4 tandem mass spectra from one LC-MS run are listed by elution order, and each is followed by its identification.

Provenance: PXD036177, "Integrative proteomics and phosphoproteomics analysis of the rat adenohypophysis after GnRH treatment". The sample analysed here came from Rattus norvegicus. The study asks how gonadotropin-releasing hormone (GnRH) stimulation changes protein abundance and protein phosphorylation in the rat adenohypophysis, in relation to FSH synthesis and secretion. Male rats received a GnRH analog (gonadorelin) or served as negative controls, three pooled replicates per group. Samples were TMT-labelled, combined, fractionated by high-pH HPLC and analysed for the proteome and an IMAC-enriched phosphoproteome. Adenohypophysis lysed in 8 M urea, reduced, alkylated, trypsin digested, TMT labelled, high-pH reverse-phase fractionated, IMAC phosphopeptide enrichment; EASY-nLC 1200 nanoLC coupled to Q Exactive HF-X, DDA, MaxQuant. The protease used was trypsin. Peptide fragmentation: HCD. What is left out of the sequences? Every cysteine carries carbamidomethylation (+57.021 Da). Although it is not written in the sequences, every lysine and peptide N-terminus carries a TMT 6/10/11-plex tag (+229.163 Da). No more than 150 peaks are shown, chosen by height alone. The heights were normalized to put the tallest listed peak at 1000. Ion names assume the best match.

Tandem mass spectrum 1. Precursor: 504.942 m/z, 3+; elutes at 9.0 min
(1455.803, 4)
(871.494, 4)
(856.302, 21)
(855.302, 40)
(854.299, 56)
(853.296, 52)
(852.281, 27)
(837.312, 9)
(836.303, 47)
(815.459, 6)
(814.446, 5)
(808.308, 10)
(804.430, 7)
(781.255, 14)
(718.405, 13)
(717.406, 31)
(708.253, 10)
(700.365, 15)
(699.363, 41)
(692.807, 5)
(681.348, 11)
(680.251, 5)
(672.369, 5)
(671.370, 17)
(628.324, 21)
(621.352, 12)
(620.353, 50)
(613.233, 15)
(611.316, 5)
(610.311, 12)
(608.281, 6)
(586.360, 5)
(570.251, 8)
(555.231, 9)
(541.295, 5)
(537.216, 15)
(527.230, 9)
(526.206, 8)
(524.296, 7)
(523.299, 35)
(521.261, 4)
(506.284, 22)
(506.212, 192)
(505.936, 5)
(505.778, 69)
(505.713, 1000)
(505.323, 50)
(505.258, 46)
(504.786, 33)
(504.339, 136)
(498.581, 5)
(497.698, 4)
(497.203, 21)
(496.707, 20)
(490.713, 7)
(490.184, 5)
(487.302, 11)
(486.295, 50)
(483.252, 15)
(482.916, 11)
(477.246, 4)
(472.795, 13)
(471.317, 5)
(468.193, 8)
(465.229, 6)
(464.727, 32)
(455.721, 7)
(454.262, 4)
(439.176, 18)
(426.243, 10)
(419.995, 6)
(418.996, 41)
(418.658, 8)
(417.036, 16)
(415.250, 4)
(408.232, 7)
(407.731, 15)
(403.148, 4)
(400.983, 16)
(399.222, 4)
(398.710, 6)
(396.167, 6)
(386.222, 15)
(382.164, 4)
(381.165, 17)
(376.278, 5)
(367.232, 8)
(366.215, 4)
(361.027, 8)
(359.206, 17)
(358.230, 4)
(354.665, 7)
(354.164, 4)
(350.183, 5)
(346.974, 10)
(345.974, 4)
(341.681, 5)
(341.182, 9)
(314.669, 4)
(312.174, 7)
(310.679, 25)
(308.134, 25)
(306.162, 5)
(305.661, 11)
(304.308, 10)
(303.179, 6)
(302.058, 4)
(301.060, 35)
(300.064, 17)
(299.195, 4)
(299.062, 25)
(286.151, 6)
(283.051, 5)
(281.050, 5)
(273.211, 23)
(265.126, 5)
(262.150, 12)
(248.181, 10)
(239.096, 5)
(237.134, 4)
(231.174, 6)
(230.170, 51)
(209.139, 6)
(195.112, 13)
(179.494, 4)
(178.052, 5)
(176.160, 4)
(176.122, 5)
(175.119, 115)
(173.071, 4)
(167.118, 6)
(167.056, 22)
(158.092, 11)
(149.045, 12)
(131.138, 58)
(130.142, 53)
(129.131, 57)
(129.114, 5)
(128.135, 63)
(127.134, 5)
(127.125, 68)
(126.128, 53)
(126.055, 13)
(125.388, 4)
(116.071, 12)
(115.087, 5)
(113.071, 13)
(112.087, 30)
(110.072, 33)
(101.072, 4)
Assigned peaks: y1+ +R 175.119, y4+ +PPG 426.243, y5+ +P 523.299, y5++ 262.150, y6+ +P 620.353, y6++ 310.679, y7+ +P 717.406, y7++ 359.206, y8+ +P 814.446, y8++ 407.731, b1+ +H 367.232, b2+ +S 454.262, b3+ +S 541.295, b4+ +S 628.324, b4++ 314.669, b5+ +A 699.363, b5++ 350.183, b6++ +P 398.710, y1-NH3+ 158.092, y8-NH3++ 399.222, b4-H2O+ 610.311, b4-H2O++ 305.661, b5-H2O+ 681.348, b5-H2O++ 341.182, a5+ 671.370, immonium H 110.072, immonium R-NH3 112.087, immonium R 129.114, cleaved tag 230.170, reporter ion 126.128, reporter ion 127.125, reporter ion 127.134, reporter ion 128.135, reporter ion 129.131, reporter ion 130.142, reporter ion 131.138, y1+ M+1 176.122, cleaved tag M+1 231.174, b4-H2O++ M+1 306.162, b5-H2O++ M+1 341.681, y8++ M+1 408.232, b4-H2O+ M+1 611.316, y6+ M+1 621.352, a5+ M+1 672.369, b5+ M+1 700.365, y7+ M+1 718.405
Plausible peptides:
1) HSSSAPPPPPPGR - near certain
Matched intensity: 28%
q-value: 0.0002
Order taken from the database: P10-G12

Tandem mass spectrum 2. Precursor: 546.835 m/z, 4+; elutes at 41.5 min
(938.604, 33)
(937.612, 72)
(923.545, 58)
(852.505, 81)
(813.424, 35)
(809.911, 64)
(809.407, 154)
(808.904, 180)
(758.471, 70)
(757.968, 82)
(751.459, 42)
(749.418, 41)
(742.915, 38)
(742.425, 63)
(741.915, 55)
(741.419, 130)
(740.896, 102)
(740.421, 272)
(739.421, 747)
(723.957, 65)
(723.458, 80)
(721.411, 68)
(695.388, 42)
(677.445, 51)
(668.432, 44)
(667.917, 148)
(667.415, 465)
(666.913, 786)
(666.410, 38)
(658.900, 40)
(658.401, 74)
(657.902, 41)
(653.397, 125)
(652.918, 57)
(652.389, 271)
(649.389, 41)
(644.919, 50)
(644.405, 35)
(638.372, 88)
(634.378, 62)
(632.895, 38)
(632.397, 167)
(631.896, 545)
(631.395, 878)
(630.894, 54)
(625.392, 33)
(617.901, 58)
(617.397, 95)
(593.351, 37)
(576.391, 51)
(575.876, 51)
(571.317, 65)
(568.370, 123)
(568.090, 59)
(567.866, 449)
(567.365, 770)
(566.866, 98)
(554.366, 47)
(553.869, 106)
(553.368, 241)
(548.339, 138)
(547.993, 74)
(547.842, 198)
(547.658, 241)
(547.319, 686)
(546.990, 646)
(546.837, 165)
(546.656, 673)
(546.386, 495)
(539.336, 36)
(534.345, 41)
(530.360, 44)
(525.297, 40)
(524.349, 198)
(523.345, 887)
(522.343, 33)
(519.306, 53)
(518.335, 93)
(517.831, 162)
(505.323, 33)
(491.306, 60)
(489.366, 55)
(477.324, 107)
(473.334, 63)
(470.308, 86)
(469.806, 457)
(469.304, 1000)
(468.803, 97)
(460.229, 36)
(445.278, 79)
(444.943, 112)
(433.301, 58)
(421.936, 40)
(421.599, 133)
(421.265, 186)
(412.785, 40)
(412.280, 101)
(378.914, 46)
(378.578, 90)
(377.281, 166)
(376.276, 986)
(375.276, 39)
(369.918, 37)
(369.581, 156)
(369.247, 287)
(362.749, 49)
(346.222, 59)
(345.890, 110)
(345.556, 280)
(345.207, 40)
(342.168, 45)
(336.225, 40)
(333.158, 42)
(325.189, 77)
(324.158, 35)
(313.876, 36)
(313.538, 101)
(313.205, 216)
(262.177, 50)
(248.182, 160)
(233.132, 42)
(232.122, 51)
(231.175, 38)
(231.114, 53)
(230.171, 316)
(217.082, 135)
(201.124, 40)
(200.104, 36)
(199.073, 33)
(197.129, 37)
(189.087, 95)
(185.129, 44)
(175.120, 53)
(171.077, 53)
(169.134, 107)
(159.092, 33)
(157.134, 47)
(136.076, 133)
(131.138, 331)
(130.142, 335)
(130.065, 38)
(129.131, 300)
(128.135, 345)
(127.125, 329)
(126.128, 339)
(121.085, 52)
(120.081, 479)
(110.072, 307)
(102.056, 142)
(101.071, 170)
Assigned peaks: y1+ +K 376.276, y2+ +F 523.345, y2++ 262.177, y3+ +E 652.389, y4+ +S 739.421, y5+ +L 852.505, y6+ +A 923.545, b2++ +KH 362.749, b3++ +V 412.280, b4++ +N 469.304, b4+++ 313.205, b5++ +P 517.831, b5+++ 345.556, b6++ +V 567.365, b6+++ 378.578, b7++ +Q 631.395, b7+++ 421.265, b8++ +A 666.913, b8+++ 444.943, b9++ +L 723.458, y3-H2O+ 634.378, y4-H2O+ 721.411, b8-H2O++ 657.902, b8-NH3++ 658.401, b10-H2O++ 757.968, parent++++ 546.837, AL-CO internal 157.134, PV-CO internal 169.134, AL internal 185.129, SE-CO internal 189.087, PV internal 197.129, SE-H2O internal 199.073, QA internal 200.104, LS internal 201.124, SE internal 217.082, PVQ internal 325.189, immonium Q 101.071, immonium E 102.056, immonium H 110.072, immonium F 120.081, cleaved tag 230.171, reporter ion 126.128, reporter ion 127.125, reporter ion 128.135, reporter ion 129.131, reporter ion 130.142, reporter ion 131.138, immonium F M+1 121.085, cleaved tag M+1 231.175, b4+++ M+1 313.538, b4+++ M+2 313.876, b5+++ M+1 345.890, b5+++ M+2 346.222, y1+ M+1 377.281, b6+++ M+1 378.914, b3++ M+1 412.785, b7+++ M+1 421.599, b7+++ M+2 421.936, b8+++ M+1 445.278, b4++ M+1 469.806, b4++ M+2 470.308, b5++ M+1 518.335, y2+ M+1 524.349, b6++ M+1 567.866, b6++ M+2 568.370, b7++ M+1 631.896, b7++ M+2 632.397, b7++ M+3 632.895, y3+ M+1 653.397, b8-NH3++ M+1 658.900, b8++ M+1 667.415, b8++ M+2 667.917, b9++ M+1 723.957, y4+ M+1 740.421, y4+ M+2 741.419, y4+ M+3 742.425, b10-H2O++ M+1 758.471
Plausible peptides:
1) KHVNPVQALSEFK - near certain
Matched intensity: 69%
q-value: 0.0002
Order taken from the database: K1-H2

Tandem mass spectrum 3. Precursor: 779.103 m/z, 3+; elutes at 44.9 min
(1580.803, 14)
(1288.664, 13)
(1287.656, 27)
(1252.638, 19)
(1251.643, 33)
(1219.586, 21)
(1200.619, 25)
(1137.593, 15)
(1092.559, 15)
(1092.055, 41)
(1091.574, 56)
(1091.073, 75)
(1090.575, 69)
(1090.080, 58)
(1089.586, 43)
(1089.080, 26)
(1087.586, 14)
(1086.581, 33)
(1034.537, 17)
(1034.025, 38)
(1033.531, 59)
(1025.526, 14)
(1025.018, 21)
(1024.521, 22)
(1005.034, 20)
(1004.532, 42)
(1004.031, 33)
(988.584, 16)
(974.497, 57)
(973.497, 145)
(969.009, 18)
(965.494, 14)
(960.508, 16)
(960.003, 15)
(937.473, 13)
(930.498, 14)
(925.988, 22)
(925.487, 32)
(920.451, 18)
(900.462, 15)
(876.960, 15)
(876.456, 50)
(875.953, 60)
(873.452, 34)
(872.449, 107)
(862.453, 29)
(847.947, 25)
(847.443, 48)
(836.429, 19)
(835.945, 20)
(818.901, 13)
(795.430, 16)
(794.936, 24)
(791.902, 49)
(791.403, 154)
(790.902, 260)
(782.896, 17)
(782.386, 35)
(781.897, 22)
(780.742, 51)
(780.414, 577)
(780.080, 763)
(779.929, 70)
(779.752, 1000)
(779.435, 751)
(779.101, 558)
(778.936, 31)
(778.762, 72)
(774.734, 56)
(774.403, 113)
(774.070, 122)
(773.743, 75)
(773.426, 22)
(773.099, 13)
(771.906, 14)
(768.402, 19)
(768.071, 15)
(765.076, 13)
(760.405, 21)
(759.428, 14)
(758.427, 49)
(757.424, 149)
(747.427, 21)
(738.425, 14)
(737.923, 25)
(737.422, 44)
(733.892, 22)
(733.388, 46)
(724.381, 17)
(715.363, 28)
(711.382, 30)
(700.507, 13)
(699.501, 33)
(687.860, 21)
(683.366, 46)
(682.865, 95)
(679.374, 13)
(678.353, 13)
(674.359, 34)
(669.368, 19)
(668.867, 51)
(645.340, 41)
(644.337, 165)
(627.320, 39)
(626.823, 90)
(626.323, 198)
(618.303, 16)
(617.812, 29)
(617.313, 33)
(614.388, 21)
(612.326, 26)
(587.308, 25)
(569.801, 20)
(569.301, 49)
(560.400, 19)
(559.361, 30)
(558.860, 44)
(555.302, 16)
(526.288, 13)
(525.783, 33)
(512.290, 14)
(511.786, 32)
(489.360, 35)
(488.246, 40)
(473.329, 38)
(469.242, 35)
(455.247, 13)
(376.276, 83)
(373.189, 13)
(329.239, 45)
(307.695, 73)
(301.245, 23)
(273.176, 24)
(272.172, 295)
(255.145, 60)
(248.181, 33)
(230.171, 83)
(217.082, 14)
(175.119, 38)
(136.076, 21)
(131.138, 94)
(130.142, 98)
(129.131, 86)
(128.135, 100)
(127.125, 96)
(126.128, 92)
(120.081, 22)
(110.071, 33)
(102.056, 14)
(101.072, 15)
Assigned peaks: y1+ +K 376.276, y2+ +I 489.360, y4+ +PI 699.501, y7++ +FNR 558.860, y10++ +NQD 737.422, y11++ +D 794.936, y14++ +GVD 930.498, y15++ +F 1004.031, b1+ +V 329.239, b5+ 747.427, b6+ +D 862.453, b9+ +NQD 1219.586, b12++ +FNR 818.901, b4-H2O+ 614.388, a1+ 301.245, parent-H2O+++ 773.099, parent-NH3+++ 773.426, parent+++ 779.101, immonium Q 101.072, immonium F 120.081, cleaved tag 230.171, reporter ion 126.128, reporter ion 127.125, reporter ion 128.135, reporter ion 129.131, reporter ion 130.142, reporter ion 131.138, y7++ M+1 559.361, y4+ M+1 700.507, y10++ M+1 737.923, y10++ M+2 738.425, parent+++ M+1 779.435, y15++ M+1 1004.532, y15++ M+2 1005.034
Plausible peptides:
1) VFGVDDNQDFNRPIIK - very likely
Matched intensity: 27%
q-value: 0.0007
Order taken from the database: G3-D5, N7-D9, F10-R12, P13-I14

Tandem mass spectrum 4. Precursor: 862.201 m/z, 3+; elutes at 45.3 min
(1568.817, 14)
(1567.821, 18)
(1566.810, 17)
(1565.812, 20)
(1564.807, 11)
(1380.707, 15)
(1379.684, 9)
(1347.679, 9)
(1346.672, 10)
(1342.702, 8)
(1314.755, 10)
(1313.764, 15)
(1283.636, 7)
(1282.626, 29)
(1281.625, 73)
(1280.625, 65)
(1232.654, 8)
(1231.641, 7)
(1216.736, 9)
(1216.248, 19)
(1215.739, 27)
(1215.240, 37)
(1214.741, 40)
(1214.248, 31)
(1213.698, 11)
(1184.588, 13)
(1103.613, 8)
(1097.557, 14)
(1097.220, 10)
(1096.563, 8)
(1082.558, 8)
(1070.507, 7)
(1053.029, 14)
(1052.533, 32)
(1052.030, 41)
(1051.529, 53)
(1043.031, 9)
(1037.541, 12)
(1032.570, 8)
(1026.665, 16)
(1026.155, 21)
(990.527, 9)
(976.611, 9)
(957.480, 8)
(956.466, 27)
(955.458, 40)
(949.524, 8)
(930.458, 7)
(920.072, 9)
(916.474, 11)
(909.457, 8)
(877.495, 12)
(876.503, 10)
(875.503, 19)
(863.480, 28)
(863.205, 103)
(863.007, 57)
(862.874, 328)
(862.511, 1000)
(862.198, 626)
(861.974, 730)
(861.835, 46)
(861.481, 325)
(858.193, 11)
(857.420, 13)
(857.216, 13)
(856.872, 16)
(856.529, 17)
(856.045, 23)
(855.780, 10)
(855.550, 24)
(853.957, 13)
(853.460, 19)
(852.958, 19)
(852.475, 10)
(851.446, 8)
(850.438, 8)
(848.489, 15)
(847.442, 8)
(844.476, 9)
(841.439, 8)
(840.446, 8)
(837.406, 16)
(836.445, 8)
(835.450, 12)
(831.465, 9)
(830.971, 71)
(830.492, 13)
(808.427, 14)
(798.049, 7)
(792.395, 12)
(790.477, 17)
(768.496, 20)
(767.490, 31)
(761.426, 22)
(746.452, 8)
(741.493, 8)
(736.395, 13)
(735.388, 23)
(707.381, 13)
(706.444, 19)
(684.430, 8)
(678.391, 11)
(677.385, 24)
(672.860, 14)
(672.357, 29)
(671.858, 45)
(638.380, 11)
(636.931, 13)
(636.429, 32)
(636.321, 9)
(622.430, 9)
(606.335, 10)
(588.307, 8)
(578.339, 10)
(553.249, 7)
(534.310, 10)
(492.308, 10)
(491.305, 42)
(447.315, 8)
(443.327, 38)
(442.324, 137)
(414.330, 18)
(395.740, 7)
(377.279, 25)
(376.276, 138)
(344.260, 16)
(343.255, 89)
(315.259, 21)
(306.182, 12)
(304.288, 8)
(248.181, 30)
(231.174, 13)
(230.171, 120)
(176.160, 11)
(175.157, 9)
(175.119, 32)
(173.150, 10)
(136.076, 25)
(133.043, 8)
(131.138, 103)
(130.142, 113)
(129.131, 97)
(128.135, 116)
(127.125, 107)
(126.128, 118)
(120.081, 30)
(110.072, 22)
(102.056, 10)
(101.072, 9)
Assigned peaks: y1+ +R 175.119, y4+ +PVY 534.310, y6+ +IV 746.452, y7+ +E 875.503, y8+ +D 990.527, y9+ +L 1103.613, y11+ +PL 1313.764, b5++ 636.429, b7++ +PL 741.493, b8++ +L 798.049, b9++ +D 855.550, b10++ +E 920.072, b11++ +I 976.611, b12++ +V 1026.155, parent-NH3+++ 856.529, parent+++ 862.198, immonium E 102.056, immonium Y 136.076, cleaved tag 230.171, reporter ion 126.128, reporter ion 127.125, reporter ion 128.135, reporter ion 129.131, reporter ion 130.142, reporter ion 131.138, cleaved tag M+1 231.174, b5++ M+1 636.931, b9++ M+1 856.045, y7+ M+1 876.503, b12++ M+1 1026.665
Plausible peptides:
1) KNVNKPLLDEIVPVYR - very likely
Matched intensity: 26%
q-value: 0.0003
Order taken from the database: K1-K5, P6-L7, P13-Y15
Likely interfering peptide: LVPLDYGEDDK/2 at m/z 861.48, with y1+ 376.276, b2+ 442.324, y2+ 491.305, y3+ 606.335, b5+ 767.490, y5+ 792.395, y6+ 955.458, b9+ 1231.641, y9+ 1280.625, b10+ 1346.672, y10+ 1379.684